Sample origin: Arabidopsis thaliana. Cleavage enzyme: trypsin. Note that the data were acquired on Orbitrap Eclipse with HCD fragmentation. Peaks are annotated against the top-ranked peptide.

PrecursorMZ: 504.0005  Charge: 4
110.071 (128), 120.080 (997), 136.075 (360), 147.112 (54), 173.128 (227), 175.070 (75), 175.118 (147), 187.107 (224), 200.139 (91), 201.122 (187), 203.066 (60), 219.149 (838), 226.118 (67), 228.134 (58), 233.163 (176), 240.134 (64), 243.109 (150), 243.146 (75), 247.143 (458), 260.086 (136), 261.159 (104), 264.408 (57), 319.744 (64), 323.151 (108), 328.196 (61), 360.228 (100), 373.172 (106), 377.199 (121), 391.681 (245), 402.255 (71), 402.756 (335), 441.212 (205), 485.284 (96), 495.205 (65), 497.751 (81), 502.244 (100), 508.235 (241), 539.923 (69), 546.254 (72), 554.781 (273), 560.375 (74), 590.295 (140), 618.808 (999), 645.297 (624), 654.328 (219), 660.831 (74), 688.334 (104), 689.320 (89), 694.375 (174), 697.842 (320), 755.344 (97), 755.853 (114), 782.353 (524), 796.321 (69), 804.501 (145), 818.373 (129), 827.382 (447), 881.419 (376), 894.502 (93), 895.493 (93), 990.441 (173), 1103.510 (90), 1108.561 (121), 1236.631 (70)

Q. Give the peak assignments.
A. 618.81 (y11(2+)), 120.08 (F immonium), 219.15 (a2), 645.30 (y5), 782.35 (y6), 247.14 (b2), 827.38 (y16(2+)), 881.42 (y7), 697.84 (y13(2+)), 554.78 (y9(2+)), 391.68 (y6(2+)), 508.24 (y4), 173.13 (int(LS-CO)), 654.33 (y12(2+)), 441.21 (y7(2+)), 201.12 (int(LS)), 233.16 (int(FL-CO)), 243.11 (int(GAN)), 175.12 (y1), 590.30 (y10(2+)), 260.09 (int(SGD)), 818.37 (y16-H2O(2+)), 110.07 (H immonium), 1108.56 (y9), 377.20 (y3), 323.15 (y5(2+)), 373.17 (int(LSGD)), 688.33 (b7-H2O), 261.16 (int(FL)), 360.23 (b3), 755.34 (y14(2+)), 200.14 (int(NI-CO)), 689.32 (y13-NH3(2+)), 497.75 (y8(2+)), 175.07 (int(DS-CO)), 203.07 (int(DS)), 228.13 (int(NI))

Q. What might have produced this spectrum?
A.
* VFLSGDSAGANIVHHMAMR - 99%

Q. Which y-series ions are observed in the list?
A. y1, y3, y4, y5, y6, y7, y8, y9, y10, y11, y12, y13, y14 and y16.

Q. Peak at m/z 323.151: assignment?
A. The identity of the m/z 323.151 peak is y5(2+): the last 5 residues (HMAMR), charge 2+.

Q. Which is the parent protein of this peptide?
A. Probable carboxylesterase 12 (CXE12, Q9SMN0), residues 156 to 174; the same sequence is also encoded elsewhere (other genes: 2).

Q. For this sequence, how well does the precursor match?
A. m/z calculated: 504.0003. Resulting error: +0.4 ppm.